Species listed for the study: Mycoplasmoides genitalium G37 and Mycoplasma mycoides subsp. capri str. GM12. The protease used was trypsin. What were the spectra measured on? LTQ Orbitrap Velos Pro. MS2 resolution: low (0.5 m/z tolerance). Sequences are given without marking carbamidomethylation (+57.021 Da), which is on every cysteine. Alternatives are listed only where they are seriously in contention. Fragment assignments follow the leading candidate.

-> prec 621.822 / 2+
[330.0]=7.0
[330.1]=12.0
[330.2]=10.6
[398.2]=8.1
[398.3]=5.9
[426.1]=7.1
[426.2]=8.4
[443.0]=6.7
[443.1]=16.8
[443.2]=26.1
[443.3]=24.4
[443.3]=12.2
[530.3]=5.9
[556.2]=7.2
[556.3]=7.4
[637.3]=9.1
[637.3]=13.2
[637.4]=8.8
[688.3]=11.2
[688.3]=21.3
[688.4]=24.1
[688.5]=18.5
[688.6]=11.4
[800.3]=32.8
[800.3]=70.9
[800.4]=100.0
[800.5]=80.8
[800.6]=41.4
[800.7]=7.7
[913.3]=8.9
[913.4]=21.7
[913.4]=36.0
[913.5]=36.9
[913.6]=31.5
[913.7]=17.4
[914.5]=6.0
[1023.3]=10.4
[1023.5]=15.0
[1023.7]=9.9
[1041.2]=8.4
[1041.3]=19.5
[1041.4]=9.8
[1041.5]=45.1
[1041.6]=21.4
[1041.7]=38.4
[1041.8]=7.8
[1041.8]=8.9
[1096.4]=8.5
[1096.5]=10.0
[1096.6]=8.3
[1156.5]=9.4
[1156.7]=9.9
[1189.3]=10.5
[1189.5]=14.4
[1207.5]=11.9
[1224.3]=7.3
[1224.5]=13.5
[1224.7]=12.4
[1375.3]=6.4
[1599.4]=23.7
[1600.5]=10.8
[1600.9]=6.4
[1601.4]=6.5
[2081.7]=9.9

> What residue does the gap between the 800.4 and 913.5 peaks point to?
The two peaks differ by 113.1; this matches leucine or isoleucine (L/I), residue mass 113.1.

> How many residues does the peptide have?
Its length is 10 residues.

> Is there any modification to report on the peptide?
Nope.

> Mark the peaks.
{"y5+": 637.3, "y6+": 800.4, "y7+": 913.5, "y8+": 1041.5, "b3+": 330.1, "b4+": 443.2, "b9+": 1096.5, "y8-H2O+": 1023.5, "b4-NH3+": 426.2}

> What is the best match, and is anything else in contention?
1) SNQIYDYIVK [99%]

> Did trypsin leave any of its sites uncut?
No, none.